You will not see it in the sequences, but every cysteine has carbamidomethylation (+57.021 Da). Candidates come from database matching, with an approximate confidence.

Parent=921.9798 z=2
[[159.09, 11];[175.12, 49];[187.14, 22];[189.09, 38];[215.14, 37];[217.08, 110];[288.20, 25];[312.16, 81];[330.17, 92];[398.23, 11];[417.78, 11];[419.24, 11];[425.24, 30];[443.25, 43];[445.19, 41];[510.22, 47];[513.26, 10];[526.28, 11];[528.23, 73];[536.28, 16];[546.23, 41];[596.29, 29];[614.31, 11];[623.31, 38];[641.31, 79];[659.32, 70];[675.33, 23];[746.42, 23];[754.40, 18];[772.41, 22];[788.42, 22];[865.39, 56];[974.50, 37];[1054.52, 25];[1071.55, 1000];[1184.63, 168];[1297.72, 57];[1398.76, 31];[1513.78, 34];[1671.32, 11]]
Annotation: 175.12 = y1 +R; 288.20 = y2 +L; 675.33 = y5 +EEE; 788.42 = y6 +L; 974.50 = y7 +W; 1071.55 = y8 +P; 536.28 = y8++; 1184.63 = y9 +I; 1297.72 = y10 +L; 1398.76 = y11 +T; 1513.78 = y12 +D; 217.08 = b2 +SE; 330.17 = b3 +L; 445.19 = b4 +D; 659.32 = b6 +TL; 772.41 = b7 +I; 1054.52 = y8-NH3; 312.16 = b3-H2O; 528.23 = b5-H2O; 641.31 = b6-H2O; 754.40 = b7-H2O; 189.09 = a2; 187.14 = internal-TL-CO; 215.14 = internal-TL; 443.25 = internal-LDTL; 159.09 = immonium W
Leading candidate: SELDTLIPWLEEELR, 0.99
Calculated mass: 1841.9411 Da
Precursor error: +2.1 ppm
Intensity explained: 87%
Cleavages seen: 11 of 14
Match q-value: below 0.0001
Organism: Drosophila melanogaster
Neutral mass: 1841.945 Da
Stretches of unproven order: S1-E2

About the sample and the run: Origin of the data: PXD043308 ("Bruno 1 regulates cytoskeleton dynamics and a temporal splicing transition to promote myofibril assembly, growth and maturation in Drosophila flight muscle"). The sample was obtained from Drosophila melanogaster. Conditions of this sample: material: flight muscle. Protease for the digest: trypsin. The fragmentation method was HCD, and the measurements were made on Q Exactive HF.